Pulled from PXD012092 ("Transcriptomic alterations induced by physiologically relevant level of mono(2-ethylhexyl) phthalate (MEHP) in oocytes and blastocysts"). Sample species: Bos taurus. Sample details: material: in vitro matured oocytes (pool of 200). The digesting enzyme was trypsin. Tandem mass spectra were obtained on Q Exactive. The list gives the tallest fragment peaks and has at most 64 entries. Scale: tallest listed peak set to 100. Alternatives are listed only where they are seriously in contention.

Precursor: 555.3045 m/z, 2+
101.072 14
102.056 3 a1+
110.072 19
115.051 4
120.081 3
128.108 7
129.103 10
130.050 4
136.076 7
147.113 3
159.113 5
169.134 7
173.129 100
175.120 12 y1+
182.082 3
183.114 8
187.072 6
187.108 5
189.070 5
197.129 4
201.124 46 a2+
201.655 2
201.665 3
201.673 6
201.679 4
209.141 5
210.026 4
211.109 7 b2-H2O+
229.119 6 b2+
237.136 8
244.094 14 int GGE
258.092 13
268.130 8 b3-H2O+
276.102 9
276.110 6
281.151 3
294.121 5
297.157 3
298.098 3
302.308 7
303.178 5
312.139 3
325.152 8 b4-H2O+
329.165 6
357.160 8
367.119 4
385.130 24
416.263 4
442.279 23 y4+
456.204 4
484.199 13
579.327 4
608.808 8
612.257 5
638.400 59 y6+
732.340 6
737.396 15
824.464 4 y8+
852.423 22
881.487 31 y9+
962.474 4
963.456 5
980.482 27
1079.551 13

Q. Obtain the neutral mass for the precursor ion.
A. A neutral mass of 1108.594 Da follows from (m/z − 1.00728) × 2.

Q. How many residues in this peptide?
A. 11 residues in total.

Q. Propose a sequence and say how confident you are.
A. EVGGEPVPVAR 0.99

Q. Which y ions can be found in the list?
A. y1, y4, y6, y8 and y9.

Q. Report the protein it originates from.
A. Cytosolic arginine sensor for mTORC1 subunit 1 (CASTOR1, Q0V8A3), residues 146 to 156.

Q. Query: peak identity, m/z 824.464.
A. At m/z 824.464: y8+, corresponding to the last 8 residues (GEPVPVAR), charge 1+.